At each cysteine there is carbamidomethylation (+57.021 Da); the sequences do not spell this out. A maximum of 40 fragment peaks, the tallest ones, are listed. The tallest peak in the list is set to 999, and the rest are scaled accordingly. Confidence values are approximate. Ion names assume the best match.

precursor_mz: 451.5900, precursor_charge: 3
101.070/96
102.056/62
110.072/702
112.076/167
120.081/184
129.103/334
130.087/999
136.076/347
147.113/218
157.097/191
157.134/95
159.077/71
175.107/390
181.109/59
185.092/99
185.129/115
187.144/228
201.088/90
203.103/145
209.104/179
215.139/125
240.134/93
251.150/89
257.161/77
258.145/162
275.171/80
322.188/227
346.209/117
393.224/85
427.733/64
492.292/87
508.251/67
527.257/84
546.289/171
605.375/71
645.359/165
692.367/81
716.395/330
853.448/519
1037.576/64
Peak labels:
- 130.087: y1-NH3
- 110.072: imm. H
- 853.448: y8
- 175.107: a2
- 129.103: y1-H2O
- 716.395: y7
- 187.144: TL-CO internal
- 322.188: ALH internal
- 147.113: y1
- 209.104: HA internal
- 546.289: y5
- 645.359: y6
- 258.145: y2-NH3
- 203.103: b2
- 215.139: TL internal
- 346.209: y3
- 185.129: LA internal
- 185.092: b2-H2O
- 101.070: imm. Q
- 157.134: LA-CO internal
- 201.088: AE internal
- 251.150: LH internal
- 393.224: ALHA internal
- 275.171: y2
- 257.161: y2-H2O
- 1037.576: y10
- 102.056: imm. E
- 181.109: HA-CO internal
Ranked matches: {"TTLALHAVAEAQK": "uncertain, 50%", "TTIALHAVAEAQK": "uncertain, 50%"}
The sequence fits with Ile and with Leu.

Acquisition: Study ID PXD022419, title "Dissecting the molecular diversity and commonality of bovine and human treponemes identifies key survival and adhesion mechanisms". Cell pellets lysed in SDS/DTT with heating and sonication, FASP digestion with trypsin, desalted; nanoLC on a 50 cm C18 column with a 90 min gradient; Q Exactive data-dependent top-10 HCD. Sample conditions: organism: Treponema pedis; material: cell pellet. Cleavage enzyme: trypsin. Acquisition instrument: Q Exactive.